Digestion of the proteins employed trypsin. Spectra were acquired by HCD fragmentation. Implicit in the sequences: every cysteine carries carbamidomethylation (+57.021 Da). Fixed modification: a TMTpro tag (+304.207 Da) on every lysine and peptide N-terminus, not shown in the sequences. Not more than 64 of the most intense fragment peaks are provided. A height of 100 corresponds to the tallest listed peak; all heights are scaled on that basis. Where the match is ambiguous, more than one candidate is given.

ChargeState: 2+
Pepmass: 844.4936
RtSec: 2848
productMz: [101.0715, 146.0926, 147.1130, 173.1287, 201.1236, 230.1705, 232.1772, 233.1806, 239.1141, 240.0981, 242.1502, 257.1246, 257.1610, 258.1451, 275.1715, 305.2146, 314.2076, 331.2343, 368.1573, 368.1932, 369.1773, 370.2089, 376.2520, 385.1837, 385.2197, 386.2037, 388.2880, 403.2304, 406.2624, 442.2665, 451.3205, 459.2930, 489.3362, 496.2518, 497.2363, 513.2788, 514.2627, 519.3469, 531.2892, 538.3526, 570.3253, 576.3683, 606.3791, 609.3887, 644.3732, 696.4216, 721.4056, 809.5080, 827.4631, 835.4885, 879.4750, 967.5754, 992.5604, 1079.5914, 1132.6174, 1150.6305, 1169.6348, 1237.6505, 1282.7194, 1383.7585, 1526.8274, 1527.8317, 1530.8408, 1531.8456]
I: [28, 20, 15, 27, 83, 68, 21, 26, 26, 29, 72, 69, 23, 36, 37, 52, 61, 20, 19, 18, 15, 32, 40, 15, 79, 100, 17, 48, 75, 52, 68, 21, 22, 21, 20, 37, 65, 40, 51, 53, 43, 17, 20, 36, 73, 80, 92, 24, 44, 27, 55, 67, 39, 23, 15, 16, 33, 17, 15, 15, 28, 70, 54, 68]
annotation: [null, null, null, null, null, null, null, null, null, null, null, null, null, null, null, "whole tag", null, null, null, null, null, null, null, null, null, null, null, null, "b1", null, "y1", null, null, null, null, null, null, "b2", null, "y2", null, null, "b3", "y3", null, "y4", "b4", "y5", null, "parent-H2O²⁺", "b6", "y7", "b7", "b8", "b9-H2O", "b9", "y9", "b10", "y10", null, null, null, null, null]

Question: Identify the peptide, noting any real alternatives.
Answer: TISDGTISASK
Confidence in the match: near certain
Not ruled out: none close

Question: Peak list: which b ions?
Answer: b1, b2, b3, b4, b6, b7, b8, b9 and b10.

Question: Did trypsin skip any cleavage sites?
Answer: None were missed.

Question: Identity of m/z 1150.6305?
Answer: The annotation at m/z 1150.6305 is b9, which stands for the first 9 residues (TISDGTISA), charge 1+.

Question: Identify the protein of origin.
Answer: Formin-binding protein 1-like (FNBP1L, Q5T0N5, Homo sapiens), residues 293 to 303.